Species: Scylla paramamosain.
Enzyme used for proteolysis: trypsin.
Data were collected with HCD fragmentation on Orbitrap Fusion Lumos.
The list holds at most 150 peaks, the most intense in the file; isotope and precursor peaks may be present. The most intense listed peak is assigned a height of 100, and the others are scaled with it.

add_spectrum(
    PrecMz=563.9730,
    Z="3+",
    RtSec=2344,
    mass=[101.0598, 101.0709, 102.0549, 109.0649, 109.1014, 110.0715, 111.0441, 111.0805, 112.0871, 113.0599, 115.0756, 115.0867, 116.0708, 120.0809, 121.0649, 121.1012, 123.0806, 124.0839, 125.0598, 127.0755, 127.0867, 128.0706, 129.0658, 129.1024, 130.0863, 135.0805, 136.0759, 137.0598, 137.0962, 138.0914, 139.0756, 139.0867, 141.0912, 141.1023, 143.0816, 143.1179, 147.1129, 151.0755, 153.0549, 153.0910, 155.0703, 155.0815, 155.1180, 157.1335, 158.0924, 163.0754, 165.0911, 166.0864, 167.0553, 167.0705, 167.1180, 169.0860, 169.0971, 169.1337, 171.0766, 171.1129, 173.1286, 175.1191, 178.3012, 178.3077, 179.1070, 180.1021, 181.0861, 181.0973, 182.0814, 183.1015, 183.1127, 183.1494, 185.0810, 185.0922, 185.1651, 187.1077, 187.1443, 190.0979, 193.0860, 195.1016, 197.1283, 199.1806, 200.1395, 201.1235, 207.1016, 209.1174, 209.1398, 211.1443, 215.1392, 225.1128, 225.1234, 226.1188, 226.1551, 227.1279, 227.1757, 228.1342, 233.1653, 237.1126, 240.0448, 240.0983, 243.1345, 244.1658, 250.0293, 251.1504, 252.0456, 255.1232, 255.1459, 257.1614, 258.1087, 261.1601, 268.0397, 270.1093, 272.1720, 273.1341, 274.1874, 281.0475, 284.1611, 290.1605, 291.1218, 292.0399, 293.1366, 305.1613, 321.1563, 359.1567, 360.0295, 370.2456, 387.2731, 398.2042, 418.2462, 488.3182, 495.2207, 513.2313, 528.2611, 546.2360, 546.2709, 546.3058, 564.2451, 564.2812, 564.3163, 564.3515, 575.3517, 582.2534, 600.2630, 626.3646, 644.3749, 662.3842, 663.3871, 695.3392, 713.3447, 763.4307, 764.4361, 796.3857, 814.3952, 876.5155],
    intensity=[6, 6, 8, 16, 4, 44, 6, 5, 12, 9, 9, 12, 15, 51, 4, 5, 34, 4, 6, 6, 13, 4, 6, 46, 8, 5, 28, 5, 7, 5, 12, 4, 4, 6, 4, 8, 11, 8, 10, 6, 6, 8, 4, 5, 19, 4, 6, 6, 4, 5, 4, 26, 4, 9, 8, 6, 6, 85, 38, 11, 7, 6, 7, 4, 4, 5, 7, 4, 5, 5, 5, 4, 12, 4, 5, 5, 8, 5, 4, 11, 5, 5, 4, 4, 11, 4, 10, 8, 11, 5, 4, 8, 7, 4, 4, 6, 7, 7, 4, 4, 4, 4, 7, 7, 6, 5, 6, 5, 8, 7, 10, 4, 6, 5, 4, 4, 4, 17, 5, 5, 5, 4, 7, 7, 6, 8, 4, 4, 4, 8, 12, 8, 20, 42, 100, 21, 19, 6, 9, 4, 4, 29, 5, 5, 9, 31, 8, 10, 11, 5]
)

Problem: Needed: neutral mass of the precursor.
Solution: (m/z − 1.00728) × 3 = 1688.897 Da.

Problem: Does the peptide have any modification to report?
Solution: No modifications to list.

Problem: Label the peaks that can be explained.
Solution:
175.1191 y1
274.1874 y2
387.2731 y3
488.3182 y4
575.3517 y5
662.3842 y6
763.4307 y7
876.5155 y8
270.1093 b3
398.2042 b4
513.2313 b5
600.2630 b6
713.3447 b7
814.3952 b8
158.0924 y1-NH3
257.1614 y2-NH3
370.2456 y3-NH3
644.3749 y6-H2O
495.2207 b5-H2O
582.2534 b6-H2O
695.3392 b7-H2O
796.3857 b8-H2O
112.0871 imm(R-NH3)
663.3871 y6 13C
764.4361 y7 13C

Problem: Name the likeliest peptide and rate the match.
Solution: DGPKDSLTITSSTLVR (prob. 0.99)

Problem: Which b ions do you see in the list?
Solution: b3, b4, b5, b6, b7 and b8.

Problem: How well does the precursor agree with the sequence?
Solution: The theoretical value, m/z 563.9721, yields a relative error of +1.6 ppm.

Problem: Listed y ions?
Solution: y1, y2, y3, y4, y5, y6, y7 and y8.

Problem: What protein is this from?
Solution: Calponin-homology (CH) domain-containing protein (O3P69_019218, A0AAW0SWZ8), residues 2188 to 2203.